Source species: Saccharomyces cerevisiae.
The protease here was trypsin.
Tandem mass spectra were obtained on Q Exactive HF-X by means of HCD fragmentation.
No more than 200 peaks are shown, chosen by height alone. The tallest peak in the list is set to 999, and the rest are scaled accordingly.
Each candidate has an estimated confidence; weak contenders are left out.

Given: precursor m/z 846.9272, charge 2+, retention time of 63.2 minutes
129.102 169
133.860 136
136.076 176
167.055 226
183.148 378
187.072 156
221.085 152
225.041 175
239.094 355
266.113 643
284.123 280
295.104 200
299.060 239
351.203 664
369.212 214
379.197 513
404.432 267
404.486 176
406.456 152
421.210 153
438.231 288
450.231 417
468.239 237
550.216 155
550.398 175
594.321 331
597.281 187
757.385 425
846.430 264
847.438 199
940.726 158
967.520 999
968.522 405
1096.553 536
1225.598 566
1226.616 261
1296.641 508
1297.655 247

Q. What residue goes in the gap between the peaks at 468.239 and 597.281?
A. It works out to 129.042, which fits glutamate (E) (residue mass 129.043).

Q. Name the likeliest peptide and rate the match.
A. EGPLAEEPIYGVQYK
ID confidence: secure

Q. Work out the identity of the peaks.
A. y(1)-18 129.102 | imm. Y 136.076 | b(2) 187.072 | b(3)-18 266.113 | b(3) 284.123 | b(4)-18 379.197 | y(3)-17 421.210 | y(3) 438.231 | b(5)-18 450.231 | b(5) 468.239 | y(5) 594.321 | b(6) 597.281 | y(6) 757.385 | y(8) 967.520 | y(8) M+1 968.522 | y(9) 1096.553 | y(10) 1225.598 | y(11) 1296.641 | y(11) M+1 1297.655

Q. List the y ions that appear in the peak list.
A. y3, y5, y6, y8, y9, y10 and y11.